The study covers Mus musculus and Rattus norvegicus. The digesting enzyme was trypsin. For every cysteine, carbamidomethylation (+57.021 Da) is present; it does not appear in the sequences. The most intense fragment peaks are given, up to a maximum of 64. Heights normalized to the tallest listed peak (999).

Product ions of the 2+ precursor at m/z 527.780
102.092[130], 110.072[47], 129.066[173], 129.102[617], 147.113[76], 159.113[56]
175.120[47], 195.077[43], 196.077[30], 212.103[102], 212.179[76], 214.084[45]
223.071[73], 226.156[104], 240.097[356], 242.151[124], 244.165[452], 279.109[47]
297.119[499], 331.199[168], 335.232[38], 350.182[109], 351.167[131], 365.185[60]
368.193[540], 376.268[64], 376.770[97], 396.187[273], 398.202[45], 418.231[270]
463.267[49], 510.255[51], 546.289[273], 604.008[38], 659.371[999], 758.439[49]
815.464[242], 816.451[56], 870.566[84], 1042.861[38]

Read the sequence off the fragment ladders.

A precursor at m/z 527.780 with charge 2+ means a neutral mass of 1053.545 Da.

y ions: C-terminus first, starting mass water plus a proton (19.018):
y1 147.113: +128.095 = K
y2 244.165: +97.052 = P
y3 331.199: +87.034 = S
y4 418.231: +87.032 = S
y5 546.289: +128.058 = Q
y6 659.371: +113.082 = L/I
y7 758.439: +99.068 = V
y8 815.464: +57.025 = G
From the last y ion to the whole peptide (MH+): 239.09 = a gap (residues unknown)

b ladder as read from the N-terminus, with a proton (1.007) as the base:
b? 240.097: +239.090 = a gap (residues unknown)
b? 297.119: +57.022 = G
b? 396.187: +99.068 = V

Putting the steps together: <gap 239.090>GVLQSSPK. This is not a full sequence. Each L may be isoleucine.

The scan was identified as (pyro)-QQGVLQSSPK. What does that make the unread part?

239.090 Da is (pyro)-QQ, whose residues add up to 239.091.
Total: 1053.545 Da calculated, 1053.545 Da from the precursor.

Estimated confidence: firm, 99%
Annotation:
y6 659.371
y1-H2O 129.102
a4 368.193
b3 297.119
y2 244.165
b2 240.097
b4 396.187
y5 546.289
y4 418.231
y8 815.464
y3 331.199
int. LQ 242.151
y2-H2O 226.156
a2 212.103
y1 147.113
b2-NH3 223.071
y7 758.439
b3-H2O 279.109